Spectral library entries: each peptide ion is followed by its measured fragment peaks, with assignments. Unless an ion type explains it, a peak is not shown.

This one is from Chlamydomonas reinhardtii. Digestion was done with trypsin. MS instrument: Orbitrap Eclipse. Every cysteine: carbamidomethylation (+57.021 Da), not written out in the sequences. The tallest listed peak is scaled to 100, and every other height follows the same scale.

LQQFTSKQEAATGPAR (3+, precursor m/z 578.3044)
(175.119,6) "y1";(216.134,6) "internal SK"
(225.123,19) "b2-NH3";(242.150,62) "b2"
(313.174,6) "y7-H2O^2";(343.209,10) "y3"
(370.209,15) "b3";(383.205,4) "y4-NH3"
(400.231,38) "y4";(441.725,5) "y9-H2O^2"
(472.256,4) "b8-H2O^2";(501.278,42) "y5"
(517.276,5) "b4";(554.304,5) "y6-H2O"
(558.294,10) "y11^2";(558.795,10) "y11^2 iso1"
(572.297,8) "p-H2O^3";(572.315,33) "y6"
(572.635,28) "p-NH3^3";(581.299,15) "b10^2"
(608.818,13) "y12^2";(616.817,16) "b11^2"
(643.352,31) "y7";(667.339,7) "b12^2"
(673.346,8) "y13-H2O^2";(682.352,41) "y13^2"
(737.376,28) "y14-H2O^2";(737.872,48) "y14-NH3^2"
(746.381,100) "y14^2";(772.395,26) "y8"
(801.899,14) "y15-NH3^2";(816.419,5) "b7-NH3"
(900.453,22) "y9";(1115.582,9) "y11"
(1216.628,6) "y12"
Estimated confidence: high

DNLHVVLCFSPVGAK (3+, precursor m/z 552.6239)
(275.171,32) "y3";(433.215,19) "y8^2"
(471.292,91) "y5";(476.242,17) "b8^2"
(480.220,50) "b4";(558.325,73) "y6"
(579.288,56) "b5";(678.357,100) "b6"
(705.392,100) "y7";(791.442,79) "b7"
(865.424,55) "y8"
Estimated confidence: high

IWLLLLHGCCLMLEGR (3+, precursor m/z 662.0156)
(232.140,10) "y2";(272.176,32) "a2"
(300.171,58) "b2";(340.259,9) "internal LLL"
(413.254,14) "b3";(616.771,31) "y10^2"
(673.313,12) "y11^2";(729.855,18) "y12^2"
(786.397,37) "y13^2";(842.938,100) "y14^2"
(935.978,16) "y15^2";(1095.472,23) "y9"
(1232.539,14) "y10"
Estimated confidence: high

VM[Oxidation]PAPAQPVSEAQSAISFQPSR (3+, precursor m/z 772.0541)
(247.111,44) "b2";(297.156,18) "internal PAQ"
(359.204,83) "y3";(415.201,48) "b4"
(465.246,30) "internal PAPAQ";(487.262,21) "y4"
(612.299,25) "internal PVSEAQ";(634.329,18) "y5"
(711.350,88) "b7";(721.363,100) "y6"
(834.446,51) "y7";(905.483,30) "y8"
(950.484,17) "y18^2";(992.516,43) "y9"
(1034.528,18) "y20^2";(1120.578,23) "y10"
(1191.611,15) "y11";(1407.686,14) "y13"
Estimated confidence: high